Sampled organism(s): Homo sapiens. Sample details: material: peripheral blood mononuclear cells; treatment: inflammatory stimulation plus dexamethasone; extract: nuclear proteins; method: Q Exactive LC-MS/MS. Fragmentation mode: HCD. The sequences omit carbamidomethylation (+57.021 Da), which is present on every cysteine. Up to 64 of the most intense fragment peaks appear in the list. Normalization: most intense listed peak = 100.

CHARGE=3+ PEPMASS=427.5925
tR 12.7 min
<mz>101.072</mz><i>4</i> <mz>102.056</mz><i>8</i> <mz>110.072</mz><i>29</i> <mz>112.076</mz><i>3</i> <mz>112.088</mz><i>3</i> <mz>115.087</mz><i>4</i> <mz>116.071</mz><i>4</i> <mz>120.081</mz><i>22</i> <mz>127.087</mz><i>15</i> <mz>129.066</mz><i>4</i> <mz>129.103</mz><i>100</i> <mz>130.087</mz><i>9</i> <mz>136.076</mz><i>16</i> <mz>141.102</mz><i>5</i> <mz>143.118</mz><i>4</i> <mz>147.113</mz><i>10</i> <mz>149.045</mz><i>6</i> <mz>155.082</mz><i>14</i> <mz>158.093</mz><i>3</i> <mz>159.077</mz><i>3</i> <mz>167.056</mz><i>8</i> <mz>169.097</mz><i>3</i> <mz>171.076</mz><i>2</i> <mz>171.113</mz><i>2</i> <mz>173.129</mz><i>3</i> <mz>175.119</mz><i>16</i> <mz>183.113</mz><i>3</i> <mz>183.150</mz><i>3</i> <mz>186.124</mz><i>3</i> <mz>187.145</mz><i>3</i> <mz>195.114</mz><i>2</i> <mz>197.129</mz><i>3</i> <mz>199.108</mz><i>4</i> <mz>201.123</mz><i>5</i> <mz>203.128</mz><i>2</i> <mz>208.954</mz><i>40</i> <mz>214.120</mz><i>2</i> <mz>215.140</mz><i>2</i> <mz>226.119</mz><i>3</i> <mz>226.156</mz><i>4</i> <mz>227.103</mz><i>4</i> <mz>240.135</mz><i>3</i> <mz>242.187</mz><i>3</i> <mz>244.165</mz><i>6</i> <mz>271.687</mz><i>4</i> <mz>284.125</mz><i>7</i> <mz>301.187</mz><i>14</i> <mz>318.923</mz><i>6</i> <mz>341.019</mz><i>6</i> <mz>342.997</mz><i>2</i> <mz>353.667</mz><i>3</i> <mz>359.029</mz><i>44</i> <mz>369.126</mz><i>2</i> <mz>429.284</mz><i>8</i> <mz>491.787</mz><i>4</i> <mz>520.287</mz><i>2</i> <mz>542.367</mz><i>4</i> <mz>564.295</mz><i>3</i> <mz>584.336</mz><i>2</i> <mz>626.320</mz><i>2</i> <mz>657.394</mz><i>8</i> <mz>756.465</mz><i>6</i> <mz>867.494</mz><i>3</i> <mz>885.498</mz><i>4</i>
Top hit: LKGPEVDIKGPK (prob. 50%); or LKGPEVDLKGPK (prob. 50%)
The sequence fits with Ile and with Leu.
Assigned peaks (first sequence): 147.113 (y(1) +K) | 244.165 (y(2) +P) | 301.187 (y(3) +G) | 429.284 (y(4) +K) | 215.140 (y(4)^2+) | 542.367 (y(5) +I) | 271.687 (y(5)^2+) | 657.394 (y(6) +D) | 756.465 (y(7) +V) | 885.498 (y(8) +E) | 491.787 (y(9)^2+ +P) | 520.287 (y(10)^2+ +G) | 584.336 (y(11)^2+ +K) | 242.187 (b(2) +LK) | 129.103 (y(1)-H2O) | 130.087 (y(1)-NH3) | 226.156 (y(2)-H2O) | 867.494 (y(8)-H2O) | 141.102 (b(3)-H2O^2+) | 102.056 (immonium E)